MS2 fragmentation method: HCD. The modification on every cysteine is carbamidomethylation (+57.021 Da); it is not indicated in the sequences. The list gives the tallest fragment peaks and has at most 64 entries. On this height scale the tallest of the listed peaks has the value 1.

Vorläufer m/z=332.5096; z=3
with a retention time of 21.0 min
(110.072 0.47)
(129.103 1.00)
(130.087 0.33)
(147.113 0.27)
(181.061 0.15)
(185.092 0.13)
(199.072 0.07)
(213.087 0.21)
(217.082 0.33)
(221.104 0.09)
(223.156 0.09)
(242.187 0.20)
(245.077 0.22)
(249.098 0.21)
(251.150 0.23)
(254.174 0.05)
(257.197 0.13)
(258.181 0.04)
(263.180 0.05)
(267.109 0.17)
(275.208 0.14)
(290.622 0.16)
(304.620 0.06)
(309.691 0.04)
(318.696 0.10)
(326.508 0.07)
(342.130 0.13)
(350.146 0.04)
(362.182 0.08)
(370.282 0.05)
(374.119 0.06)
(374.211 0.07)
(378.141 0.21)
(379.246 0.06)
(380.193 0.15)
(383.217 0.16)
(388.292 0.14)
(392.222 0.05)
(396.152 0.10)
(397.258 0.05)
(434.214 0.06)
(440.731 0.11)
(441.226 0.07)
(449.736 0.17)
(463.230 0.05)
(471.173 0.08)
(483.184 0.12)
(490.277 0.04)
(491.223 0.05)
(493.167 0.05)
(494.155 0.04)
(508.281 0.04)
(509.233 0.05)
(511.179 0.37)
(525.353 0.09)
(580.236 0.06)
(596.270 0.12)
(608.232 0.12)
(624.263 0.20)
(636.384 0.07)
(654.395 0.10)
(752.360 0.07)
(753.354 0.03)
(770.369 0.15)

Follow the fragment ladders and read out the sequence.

Given a precursor m/z of 332.5096 and a charge of 3+, the neutral mass equals 994.507 Da.

Beginning at water plus a proton (19.018), read the y ions from the C-terminus:
y1 147.113: +128.095 = K
y2 275.208: +128.095 = K
y3 388.292: +113.084 = L/I
y4 525.353: +137.061 = H
y5 654.395: +129.042 = E
Last y -> MH+ (whole peptide): 341.12 = a gap (residues unknown)

b ladder, read from the N-terminal end, beginning with a proton (1.007):
b2 213.087: +212.080 = a gap that could be D + P
b3 342.130: +129.043 = E
b4 471.173: +129.043 = E
b5 608.232: +137.059 = H
Delta (MH+ - H2O - last b): 369.27 = a gap (residues unknown)

What the steps support is {212.080}EEHLKK; they leave the rest open. Any L could be I.

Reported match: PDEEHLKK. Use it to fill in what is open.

- PD: calculated 212.080, observed 212.080
The whole peptide comes to 994.508 Da, against 994.507 measured.

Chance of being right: 99%
Ions assigned: 110.072 = H immonium | 129.103 = y1-H2O | 130.087 = y1-NH3 | 147.113 = y1 | 185.092 = a2 | 213.087 = b2 | 257.197 = y2-H2O | 258.181 = y2-NH3 | 263.180 = y4(2+) | 275.208 = y2 | 304.620 = b5(2+) | 318.696 = y5-H2O(2+) | 326.508 = precursor-H2O(3+) | 342.130 = b3 | 362.182 = int. EHL-H2O | 370.282 = y3-H2O | 374.119 = int. DEE | 378.141 = int. EEH-H2O | 379.246 = int. HLK | 380.193 = int. EHL | 383.217 = y6-H2O(2+) | 388.292 = y3 | 392.222 = y6(2+) | 396.152 = int. EEH | 440.731 = y7-H2O(2+) | 441.226 = y7-NH3(2+) | 449.736 = y7(2+) | 471.173 = b4 | 509.233 = int. EEHL | 511.179 = int. DEEH | 525.353 = y4 | 580.236 = a5 | 608.232 = b5 | 636.384 = y5-H2O | 654.395 = y5